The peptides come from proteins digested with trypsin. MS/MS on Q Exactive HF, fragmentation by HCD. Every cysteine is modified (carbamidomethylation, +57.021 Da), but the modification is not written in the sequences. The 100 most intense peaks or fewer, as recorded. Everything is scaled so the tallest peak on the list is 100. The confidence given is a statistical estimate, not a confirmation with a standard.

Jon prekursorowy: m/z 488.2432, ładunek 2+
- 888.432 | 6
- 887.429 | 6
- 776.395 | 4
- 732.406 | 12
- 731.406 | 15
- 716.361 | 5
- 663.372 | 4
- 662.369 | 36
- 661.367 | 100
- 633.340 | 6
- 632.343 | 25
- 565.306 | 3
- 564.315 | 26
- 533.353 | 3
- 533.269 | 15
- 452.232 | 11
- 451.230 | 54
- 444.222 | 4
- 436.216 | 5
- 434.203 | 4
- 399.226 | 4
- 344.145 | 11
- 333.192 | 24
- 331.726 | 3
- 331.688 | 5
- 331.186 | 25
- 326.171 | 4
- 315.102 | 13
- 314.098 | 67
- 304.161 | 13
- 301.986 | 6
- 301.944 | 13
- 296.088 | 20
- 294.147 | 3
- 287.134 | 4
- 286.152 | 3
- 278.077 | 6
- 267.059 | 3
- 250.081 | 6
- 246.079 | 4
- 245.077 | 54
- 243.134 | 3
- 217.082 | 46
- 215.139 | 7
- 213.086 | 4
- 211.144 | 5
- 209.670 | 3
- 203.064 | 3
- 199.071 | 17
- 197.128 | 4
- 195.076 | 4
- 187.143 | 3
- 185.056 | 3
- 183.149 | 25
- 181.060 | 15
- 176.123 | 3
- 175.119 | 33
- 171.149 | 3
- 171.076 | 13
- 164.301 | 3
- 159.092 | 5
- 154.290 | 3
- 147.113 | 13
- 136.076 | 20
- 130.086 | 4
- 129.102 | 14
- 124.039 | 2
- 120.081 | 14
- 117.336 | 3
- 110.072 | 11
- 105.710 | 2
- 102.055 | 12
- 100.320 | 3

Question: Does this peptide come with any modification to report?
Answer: No modifications to list.

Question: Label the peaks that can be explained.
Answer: immonium E = 102.055; y1-H2O = 129.102; y1-NH3 = 130.086; y1 = 147.113; immonium W = 159.092; a2 = 217.082; b2 = 245.077; b2 isotope = 246.079; y2 = 333.192; b3 = 344.145; int. EVVA = 399.226; y3-H2O = 444.222; y4 = 533.269; y5 = 632.343; y6 = 731.406; y6 isotope = 732.406

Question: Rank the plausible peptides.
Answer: DEVVAEWK
ID confidence: confident

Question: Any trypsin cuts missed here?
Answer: No, none.

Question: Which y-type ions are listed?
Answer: y1, y2, y4, y5 and y6.

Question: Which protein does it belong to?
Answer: Magnesium dechelatase SGR1, chloroplastic (SGR1, O82741), residues 116 to 123; it is shared, with other genes numbering 3.